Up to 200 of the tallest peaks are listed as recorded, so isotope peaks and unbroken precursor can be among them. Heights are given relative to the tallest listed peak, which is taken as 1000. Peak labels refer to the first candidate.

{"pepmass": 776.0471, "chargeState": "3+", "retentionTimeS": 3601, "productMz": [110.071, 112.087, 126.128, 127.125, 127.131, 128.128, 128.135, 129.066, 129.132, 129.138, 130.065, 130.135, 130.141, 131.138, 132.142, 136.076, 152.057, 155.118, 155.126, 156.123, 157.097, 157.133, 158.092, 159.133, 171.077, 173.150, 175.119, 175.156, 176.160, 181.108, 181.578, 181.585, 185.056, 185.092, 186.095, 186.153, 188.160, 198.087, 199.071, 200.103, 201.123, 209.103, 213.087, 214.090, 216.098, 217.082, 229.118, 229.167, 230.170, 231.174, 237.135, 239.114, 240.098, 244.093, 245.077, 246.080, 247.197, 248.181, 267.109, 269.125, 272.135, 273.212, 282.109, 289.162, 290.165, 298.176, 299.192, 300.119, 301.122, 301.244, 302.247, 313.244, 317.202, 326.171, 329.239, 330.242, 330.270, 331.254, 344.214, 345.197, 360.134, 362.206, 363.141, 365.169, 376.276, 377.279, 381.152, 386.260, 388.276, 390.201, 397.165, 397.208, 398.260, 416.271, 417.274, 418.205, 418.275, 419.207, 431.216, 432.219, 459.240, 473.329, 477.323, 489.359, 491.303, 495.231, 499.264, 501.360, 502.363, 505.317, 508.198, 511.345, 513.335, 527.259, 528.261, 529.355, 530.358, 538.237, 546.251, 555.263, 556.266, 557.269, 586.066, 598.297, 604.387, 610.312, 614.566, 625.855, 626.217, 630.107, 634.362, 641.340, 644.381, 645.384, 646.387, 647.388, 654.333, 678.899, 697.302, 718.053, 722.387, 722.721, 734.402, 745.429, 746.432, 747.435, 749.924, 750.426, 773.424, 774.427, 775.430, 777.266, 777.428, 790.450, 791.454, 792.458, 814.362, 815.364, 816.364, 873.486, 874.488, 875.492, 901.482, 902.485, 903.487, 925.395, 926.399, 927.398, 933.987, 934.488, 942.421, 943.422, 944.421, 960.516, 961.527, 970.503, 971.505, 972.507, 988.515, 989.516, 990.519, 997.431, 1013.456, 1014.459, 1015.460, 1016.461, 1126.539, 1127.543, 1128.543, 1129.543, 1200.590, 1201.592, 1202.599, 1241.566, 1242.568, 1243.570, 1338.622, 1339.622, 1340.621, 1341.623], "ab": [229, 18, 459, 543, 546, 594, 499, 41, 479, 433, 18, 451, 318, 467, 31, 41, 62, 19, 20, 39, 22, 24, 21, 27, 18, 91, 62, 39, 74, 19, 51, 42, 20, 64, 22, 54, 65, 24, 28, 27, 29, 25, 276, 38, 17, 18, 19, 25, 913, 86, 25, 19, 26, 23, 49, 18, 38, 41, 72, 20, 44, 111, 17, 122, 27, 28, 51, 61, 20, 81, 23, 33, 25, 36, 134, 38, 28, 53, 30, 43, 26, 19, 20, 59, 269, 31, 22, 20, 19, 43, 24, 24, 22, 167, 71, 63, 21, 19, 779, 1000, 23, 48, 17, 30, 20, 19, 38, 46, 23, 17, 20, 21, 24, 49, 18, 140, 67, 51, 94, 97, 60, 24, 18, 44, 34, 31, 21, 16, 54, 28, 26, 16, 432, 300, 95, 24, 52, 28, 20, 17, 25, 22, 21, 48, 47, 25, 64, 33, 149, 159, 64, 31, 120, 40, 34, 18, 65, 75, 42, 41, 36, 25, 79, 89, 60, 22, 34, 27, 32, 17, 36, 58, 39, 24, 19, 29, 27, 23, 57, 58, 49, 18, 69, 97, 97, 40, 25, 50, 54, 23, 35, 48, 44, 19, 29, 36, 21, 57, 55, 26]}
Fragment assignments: y1 = 175.119; y2 = 289.162; y3 = 418.205; y4 = 555.263; y5 = 654.333; y6 = 814.362; y7 = 942.421; y8 = 1013.456; y9 = 1126.539; y10 = 1241.566; y11 = 1338.622; b1 = 329.239; b2 = 416.271; b3 = 529.355; b4 = 644.381; b5 = 773.424; b6 = 901.482; b7 = 988.515; b9 = 1200.590; y1-NH3 = 158.092; y2-NH3 = 272.135; y4-NH3 = 538.237; y7-NH3 = 925.395; b2-H2O = 398.260; b3-H2O = 511.345; b7-H2O = 970.503; a1 = 301.244; a2 = 388.276; a3 = 501.360; a5 = 745.429; a6 = 873.486; a7 = 960.516; SPD-H2O internal = 282.109; SPD internal = 300.119; PDI internal = 326.171; AQC[Carbamidomethyl] internal = 360.134; HEN-H2O internal = 363.141; HEN internal = 381.152; C[Carbamidomethyl]VH internal = 397.165; PDIA internal = 397.208; immonium H = 110.071; immonium R-NH3 = 112.087; tag ion = 230.170; reporter = 126.128; reporter = 127.125; reporter = 127.131; reporter = 128.128; reporter = 128.135; reporter = 129.132; reporter = 129.138; reporter = 130.135; reporter = 130.141; reporter = 131.138; reporter iso1 = 132.142; tag ion iso1 = 231.174; y2 iso1 = 290.165; SPD internal iso1 = 301.122; a1 iso1 = 302.247; b1 iso1 = 330.242; b2 iso1 = 417.274; b2 iso2 = 418.275; y3 iso1 = 419.207; a3 iso1 = 502.363; b3 iso1 = 530.358; y4 iso1 = 556.266; y4 iso2 = 557.269; b4 iso1 = 645.384; b4 iso2 = 646.387; b4 iso3 = 647.388; a6 iso1 = 874.488; a6 iso2 = 875.492; b6 iso1 = 902.485; b6 iso2 = 903.487; a7 iso1 = 961.527; b7-H2O iso1 = 971.505; b7-H2O iso2 = 972.507; b7 iso1 = 989.516; b7 iso2 = 990.519; b9 iso1 = 1201.592; b9 iso2 = 1202.599; y10 iso1 = 1242.568; y10 iso2 = 1243.570
Best candidate: [TMT6plex]-VSIDEQSPDIAQC[Carbamidomethyl]VHENR (99%)
Modified residues: a TMT 6/10/11-plex tag on the N-terminus and carbamidomethylation on C13; Calculated monoisotopic mass: 2325.1222 Da; Precursor error: -1.2 ppm; Intensity explained: 60%; Bond coverage: 17 of 17; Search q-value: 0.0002; From protein: S-adenosylmethionine synthase (PF3D7_0922200, Q7K6A4); Location: 101-118; Species: Plasmodium falciparum; Order taken from the database: none

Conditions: The material is from Plasmodium falciparum 3D7. Sample details: strain: 3D7 DiCre PP7-HA:loxP; material: schizonts (saponin-lysed parasite pellet); medium: RPMI 1640 with Albumax II in human erythrocytes; extract: SMOAC phosphopeptide enrichment, basic reversed-phase fractionation; tmt channels: vehicle (DMSO) vs rapamycin-induced PP7 disruption, 5 each; fraction: fraction 4. The sample was digested using trypsin. These are HCD spectra acquired on Orbitrap Eclipse.